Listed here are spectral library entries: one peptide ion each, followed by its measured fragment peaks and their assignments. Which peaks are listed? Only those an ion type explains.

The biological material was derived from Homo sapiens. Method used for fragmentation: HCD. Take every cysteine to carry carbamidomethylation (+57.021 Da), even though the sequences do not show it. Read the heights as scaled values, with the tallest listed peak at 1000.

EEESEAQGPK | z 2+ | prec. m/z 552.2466
199.072;176 "internal ES-H2O"
217.082;102 "internal ES"
231.097;193 "a_2+"
241.082;658 "b_2-H2O+"
244.165;102 "y_2+"
259.093;267 "b_2+"
301.188;560 "y_3+"
370.125;328 "b_3-H2O+"
414.199;71 "y_8-H2O++"
429.247;279 "y_4+"
457.157;215 "b_4-H2O+"
483.258;54 "y_5-NH3+"
500.283;906 "y_5+"
543.243;51 "parent-H2O++"
586.200;62 "b_5-H2O+"
629.323;555 "y_6+"
657.234;65 "b_6-H2O+"
698.348;55 "y_7-H2O+"
716.359;1000 "y_7+"
827.386;177 "y_8-H2O+"
845.401;599 "y_8+"
Assignment confidence: very strong, 99%